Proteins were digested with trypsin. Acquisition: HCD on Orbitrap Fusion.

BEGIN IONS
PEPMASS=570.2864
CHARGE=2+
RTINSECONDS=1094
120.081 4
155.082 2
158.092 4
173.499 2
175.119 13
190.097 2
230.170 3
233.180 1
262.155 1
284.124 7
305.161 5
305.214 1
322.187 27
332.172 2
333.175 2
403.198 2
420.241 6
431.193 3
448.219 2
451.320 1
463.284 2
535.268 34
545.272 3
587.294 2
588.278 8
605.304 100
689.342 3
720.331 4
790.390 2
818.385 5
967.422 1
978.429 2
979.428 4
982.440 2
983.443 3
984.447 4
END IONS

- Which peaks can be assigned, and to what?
  605.304 -> y5, 535.268 -> b2, 322.187 -> y2, 175.119 -> y1, 588.278 -> y5-NH3, 284.124 -> internal PGE, 420.241 -> b1, 818.385 -> b5, 305.161 -> y2-NH3, 120.081 -> Imm-F, 720.331 -> y6, 158.092 -> y1-NH3, 431.193 -> internal PGEF, 689.342 -> b4, 587.294 -> y5-H2O, 155.082 -> internal PG, 790.390 -> a5, 305.214 -> whole tag

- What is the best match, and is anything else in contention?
  [+304.2071]-DDPGEFR - 0.95

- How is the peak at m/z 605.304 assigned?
  m/z 605.304, ion y5, the last 5 residues (PGEFR), charge 1+.

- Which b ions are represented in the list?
  b1, b2, b4 and b5.

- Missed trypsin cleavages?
  No missed cleavages.

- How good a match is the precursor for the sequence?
  Computed m/z 570.2862, giving +0.3 ppm error.